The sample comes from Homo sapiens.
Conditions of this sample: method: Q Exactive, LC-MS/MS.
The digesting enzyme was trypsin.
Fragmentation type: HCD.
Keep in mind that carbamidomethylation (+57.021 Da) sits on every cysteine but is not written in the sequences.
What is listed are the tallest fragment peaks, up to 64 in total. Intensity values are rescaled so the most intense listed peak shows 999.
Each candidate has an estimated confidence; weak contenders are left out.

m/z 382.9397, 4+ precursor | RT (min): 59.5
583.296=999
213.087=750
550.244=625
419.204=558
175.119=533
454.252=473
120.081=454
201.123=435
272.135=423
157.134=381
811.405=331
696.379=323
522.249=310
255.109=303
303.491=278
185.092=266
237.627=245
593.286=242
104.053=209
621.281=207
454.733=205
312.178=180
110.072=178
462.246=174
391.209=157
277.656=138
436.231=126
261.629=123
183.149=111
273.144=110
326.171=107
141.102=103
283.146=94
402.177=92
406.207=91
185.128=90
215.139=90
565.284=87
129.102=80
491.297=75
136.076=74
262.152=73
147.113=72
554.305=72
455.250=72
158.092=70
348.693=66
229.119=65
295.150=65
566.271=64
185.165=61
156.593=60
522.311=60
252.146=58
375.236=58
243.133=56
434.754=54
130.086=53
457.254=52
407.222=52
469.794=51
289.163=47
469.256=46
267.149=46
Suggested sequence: DRFMAPDIEAAHR (secure)
Elemental formula: C65H101N21O20S
Error: +2.9 ppm
Share of listed intensity explained: 77%
Bonds covered: 10 of 12
Protein match: Histidine ammonia-lyase (HAL, P42357)
Residues: 593-605
Species: Homo sapiens
Neutral mass: 1527.730 Da
Residues whose order the peaks leave open: D1-R2
Identified fragments: 104.053: imm M, 110.072: imm H, 120.081: imm F, 156.593: y2^2, 158.092: y1-NH3, 175.119: y1, 185.092: internal-PD-CO, 201.123: internal-DI-CO, 213.087: internal-PD, 215.139: internal-IE-CO, 229.119: internal-DI, 243.133: internal-IE, 255.109: b2-NH3, 272.135: b2, 283.146: y5-H2O^2, 295.150: y2-NH3, 303.491: y8^3, 312.178: y2, 326.171: internal-PDI, 348.693: y6^2, 391.209: a3, 402.177: b3-NH3, 406.207: y7^2, 419.204: b3, 454.252: y4, 454.733: y8^2, 522.249: a4, 550.244: b4, 565.284: y5-H2O, 566.271: y5-NH3, 583.296: y5, 593.286: a5, 621.281: b5, 696.379: y6, 811.405: y7